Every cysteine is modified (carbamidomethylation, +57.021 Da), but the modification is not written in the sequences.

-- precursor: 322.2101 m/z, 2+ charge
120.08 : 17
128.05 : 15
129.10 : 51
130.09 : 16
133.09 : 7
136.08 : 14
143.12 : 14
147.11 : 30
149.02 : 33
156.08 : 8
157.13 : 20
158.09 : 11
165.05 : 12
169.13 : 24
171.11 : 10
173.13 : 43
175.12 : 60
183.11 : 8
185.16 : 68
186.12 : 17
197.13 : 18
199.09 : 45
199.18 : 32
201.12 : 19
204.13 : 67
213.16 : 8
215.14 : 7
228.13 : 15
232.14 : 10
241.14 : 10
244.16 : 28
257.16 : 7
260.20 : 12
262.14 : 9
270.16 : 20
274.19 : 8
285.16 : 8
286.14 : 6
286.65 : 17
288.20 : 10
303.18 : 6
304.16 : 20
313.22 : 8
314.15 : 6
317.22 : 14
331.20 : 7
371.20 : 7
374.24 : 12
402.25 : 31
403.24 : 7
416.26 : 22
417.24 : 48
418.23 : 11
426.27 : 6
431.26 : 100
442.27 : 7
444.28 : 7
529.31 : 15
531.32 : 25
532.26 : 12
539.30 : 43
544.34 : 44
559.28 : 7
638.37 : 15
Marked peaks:
y1 147.11
y2 204.13
y3 317.22
y4 374.24
y5 431.26
y6 544.34
b2 213.16
y1-18 129.10
y1-17 130.09
y2-18 186.12
a2 185.16
LGG internal 228.13
GGLG internal 285.16
Interpretation: VLGGLGK
Match probability: 0.99
Monoisotopic mass: 642.4065 Da
Share of listed intensity explained: 34%
Bond coverage: 6 of 6

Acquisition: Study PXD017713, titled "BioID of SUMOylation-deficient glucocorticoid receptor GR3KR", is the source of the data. Taxonomy: Homo sapiens. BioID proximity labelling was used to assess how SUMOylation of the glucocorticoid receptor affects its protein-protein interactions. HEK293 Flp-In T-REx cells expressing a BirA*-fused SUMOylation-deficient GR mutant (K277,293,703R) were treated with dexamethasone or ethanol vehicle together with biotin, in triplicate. Sample details: strain: Flp-In 293 T-REx; material: cells; genotype: BirA*-GR3KR SUMOylation-deficient glucocorticoid receptor (K277,293,703R), tetracycline-inducible; treatment: dexamethasone; time: 6 h; extract: Strep-Tactin biotin pull-down. Digest: trypsin. Fragmentation: HCD; instrument: LTQ Orbitrap Elite.